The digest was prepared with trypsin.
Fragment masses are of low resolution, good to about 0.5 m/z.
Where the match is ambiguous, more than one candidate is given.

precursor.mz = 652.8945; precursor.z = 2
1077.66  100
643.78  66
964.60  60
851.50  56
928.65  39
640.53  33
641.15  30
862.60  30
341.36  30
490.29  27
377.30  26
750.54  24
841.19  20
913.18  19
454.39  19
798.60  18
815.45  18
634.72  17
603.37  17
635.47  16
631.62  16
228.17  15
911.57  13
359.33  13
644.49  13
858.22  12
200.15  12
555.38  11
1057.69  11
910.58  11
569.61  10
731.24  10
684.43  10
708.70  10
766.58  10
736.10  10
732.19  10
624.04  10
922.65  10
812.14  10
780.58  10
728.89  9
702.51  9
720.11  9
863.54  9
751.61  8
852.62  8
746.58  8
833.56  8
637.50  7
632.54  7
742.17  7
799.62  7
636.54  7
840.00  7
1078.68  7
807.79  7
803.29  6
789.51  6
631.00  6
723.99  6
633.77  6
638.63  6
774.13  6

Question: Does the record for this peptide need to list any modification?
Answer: No, none.

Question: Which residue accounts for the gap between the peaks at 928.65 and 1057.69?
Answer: Spacing 129.04 -> glutamate (E), residue mass 129.04.

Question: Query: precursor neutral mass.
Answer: Multiplying (m/z − 1.00728) by 2 gives a neutral mass of 1303.774 Da.

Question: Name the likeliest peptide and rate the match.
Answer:
- NILLTFLLETK	99%

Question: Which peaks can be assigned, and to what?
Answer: [(200.15, "a2"), (228.17, "b2"), (341.36, "b3"), (377.30, "y3"), (454.39, "b4"), (490.29, "y4"), (555.38, "b5"), (603.37, "y5"), (643.78, "precursor-H2O²⁺"), (684.43, "b6-H2O"), (702.51, "b6"), (750.54, "y6"), (751.61, "y6 isotope"), (798.60, "b7-NH3"), (799.62, "b7-NH3 isotope"), (815.45, "b7"), (833.56, "y7-H2O"), (851.50, "y7"), (852.62, "y7 isotope"), (910.58, "b8-H2O"), (911.57, "b8-NH3"), (928.65, "b8"), (964.60, "y8"), (1057.69, "b9"), (1077.66, "y9"), (1078.68, "y9 isotope")]

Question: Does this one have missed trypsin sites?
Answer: Missed cleavages: none.

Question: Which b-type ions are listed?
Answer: b2, b3, b4, b5, b6, b7, b8 and b9.

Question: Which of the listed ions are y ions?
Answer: y3, y4, y5, y6, y7, y8 and y9.